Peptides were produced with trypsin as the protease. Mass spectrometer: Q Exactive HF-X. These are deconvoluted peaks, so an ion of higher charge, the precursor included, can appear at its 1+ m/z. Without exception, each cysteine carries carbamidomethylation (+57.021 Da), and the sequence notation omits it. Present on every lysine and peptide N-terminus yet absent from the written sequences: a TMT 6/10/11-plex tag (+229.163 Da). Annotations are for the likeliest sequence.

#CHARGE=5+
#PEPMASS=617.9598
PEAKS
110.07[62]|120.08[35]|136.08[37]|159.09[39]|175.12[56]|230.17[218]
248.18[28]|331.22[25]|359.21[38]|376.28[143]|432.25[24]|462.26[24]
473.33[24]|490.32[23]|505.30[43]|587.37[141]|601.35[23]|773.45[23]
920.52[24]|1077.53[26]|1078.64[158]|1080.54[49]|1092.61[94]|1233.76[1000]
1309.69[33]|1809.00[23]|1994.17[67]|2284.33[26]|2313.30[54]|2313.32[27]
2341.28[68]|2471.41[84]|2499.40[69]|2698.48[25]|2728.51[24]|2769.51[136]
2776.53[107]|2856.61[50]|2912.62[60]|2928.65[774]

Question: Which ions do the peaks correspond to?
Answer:
- 120.08: imm F
- 159.09: imm W
- 230.17: whole tag
- 376.28: y1+
- 490.32: y2+
- 587.37: y3+
- 773.45: y4+
- 920.52: y5+
- 1092.61: b5+
- 1809.00: b9+
- 1994.17: y10+
- 2313.32: b11+
- 2471.41: a12+
- 2499.40: b12+

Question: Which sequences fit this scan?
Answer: FNKEDTKEEKFWPNK, confident, 99%

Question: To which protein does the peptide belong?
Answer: Serpin B3 (SERPINB3, P29508), residues 190 to 204.

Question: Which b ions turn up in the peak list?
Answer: b5, b9, b11 and b12.

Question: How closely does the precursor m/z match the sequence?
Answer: Calculated m/z: 617.9597; error: +0.1 ppm.